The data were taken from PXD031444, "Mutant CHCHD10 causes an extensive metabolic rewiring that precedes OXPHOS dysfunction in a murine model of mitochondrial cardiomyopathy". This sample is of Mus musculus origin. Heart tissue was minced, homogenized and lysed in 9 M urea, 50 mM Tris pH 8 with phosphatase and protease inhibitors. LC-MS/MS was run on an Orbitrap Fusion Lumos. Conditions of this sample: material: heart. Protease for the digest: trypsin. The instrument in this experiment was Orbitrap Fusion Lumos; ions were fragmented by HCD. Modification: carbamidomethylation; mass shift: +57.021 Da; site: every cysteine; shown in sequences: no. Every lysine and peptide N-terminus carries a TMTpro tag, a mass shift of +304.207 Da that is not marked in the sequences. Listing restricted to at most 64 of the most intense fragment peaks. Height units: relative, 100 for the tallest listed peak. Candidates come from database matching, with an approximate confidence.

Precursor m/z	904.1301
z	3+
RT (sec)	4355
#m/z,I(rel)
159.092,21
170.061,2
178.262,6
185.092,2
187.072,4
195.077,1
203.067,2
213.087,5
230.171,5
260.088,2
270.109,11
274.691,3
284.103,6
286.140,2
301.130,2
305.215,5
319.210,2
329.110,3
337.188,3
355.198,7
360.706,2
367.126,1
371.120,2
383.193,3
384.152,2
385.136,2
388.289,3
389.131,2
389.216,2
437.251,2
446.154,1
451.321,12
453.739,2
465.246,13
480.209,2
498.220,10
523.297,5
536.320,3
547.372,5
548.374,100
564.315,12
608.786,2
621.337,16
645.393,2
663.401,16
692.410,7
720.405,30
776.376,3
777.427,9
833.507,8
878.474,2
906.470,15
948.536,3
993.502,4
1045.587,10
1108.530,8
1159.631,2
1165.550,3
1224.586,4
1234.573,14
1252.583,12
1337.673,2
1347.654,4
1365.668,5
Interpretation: CVGVGESDGSIWNPDGIDPK
Reliability: 99%
PTMs: only the fixed ones | Molecular formula: C105[13C]14H186N26[15N]4O39S | Precursor error: +4.4 ppm | Intensity explained: 86% | Backbone bonds with an ion: 18 of 19 | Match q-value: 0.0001 | Stretches of unproven order: G16-I17
Annotation: 451.321: y1; 548.374: y2; 274.691: y2²⁺; 663.401: y3; 833.507: y5; 948.536: y6; 1045.587: y7; 523.297: y7²⁺; 1159.631: y8; 465.246: b1; 564.315: b2; 621.337: b3; 720.405: b4; 777.427: b5; 906.470: b6; 993.502: b7; 1108.530: b8; 1165.550: b9; 1252.583: b10; 1365.668: b11; 645.393: y3-H2O; 1234.573: b10-H2O; 1347.654: b11-H2O; 437.251: a1; 536.320: a2; 692.410: a4; 878.474: a6; 1224.586: a10; 1337.673: a11; 185.092: int(PD-CO); 187.072: int(GE); 203.067: int(SD); 213.087: int(PD); 260.088: int(SDG); 270.109: int(PDG); 286.140: int(VGE); 301.130: int(WN); 383.193: int(PDGI); 384.152: int(NPDG); 389.131: int(GESD); 498.220: int(PDGID); 159.092: immonium W; 305.215: cleaved tag